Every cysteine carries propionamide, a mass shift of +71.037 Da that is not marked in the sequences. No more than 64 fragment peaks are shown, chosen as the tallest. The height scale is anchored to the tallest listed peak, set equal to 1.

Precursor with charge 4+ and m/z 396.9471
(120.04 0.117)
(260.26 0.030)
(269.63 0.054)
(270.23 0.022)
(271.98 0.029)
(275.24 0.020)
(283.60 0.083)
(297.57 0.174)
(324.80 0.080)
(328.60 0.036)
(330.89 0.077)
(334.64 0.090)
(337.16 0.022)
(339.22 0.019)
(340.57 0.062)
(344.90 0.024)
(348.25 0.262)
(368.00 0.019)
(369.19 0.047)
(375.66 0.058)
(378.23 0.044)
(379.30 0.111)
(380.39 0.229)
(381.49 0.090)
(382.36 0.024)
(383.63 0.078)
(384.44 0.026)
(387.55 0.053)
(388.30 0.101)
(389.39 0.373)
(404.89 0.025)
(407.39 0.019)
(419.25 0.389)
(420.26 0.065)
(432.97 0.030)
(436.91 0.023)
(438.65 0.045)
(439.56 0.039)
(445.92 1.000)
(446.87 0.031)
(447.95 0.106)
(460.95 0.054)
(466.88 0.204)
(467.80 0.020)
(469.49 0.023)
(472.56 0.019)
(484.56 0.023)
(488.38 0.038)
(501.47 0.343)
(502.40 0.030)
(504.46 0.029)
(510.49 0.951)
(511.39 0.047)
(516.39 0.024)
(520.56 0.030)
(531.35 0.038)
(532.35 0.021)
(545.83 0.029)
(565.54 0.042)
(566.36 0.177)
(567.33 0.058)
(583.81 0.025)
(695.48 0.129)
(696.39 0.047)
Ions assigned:
- 445.92: y7^2
- 510.49: y8^2
- 419.25: b3
- 389.39: y6^2
- 501.47: y8-H2O^2
- 348.25: b5^2
- 380.39: y6-H2O^2
- 566.36: b4
- 297.57: y7^3
- 695.48: b5
- 120.04: imm(F)
- 388.30: y3-NH3 or b9-H2O^3
- 283.60: b4^2
- 324.80: y5^2
- 420.26: b3+i
- 567.33: b4+i
- 696.39: b5+i
- 583.81: y9^2
Shortlist:
1. RDFFEIEDKTER | confident
Molecular formula: C69H105N19O24
Precursor mass error: +0.8 ppm

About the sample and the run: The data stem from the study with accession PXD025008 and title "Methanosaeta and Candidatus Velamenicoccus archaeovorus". The sample: run type: fraction series; organism: Methanosaeta and Candidatus Velamenicoccus archaeovorus (enrichment culture); material: cells; medium: methanogenic medium with limonene as carbon source; fraction: gel slice 10. Digestion of the proteins employed trypsin. Mass spectrometer LTQ Orbitrap Velos, fragmentation CID. The fragment scans are low resolution (about ±0.5 m/z).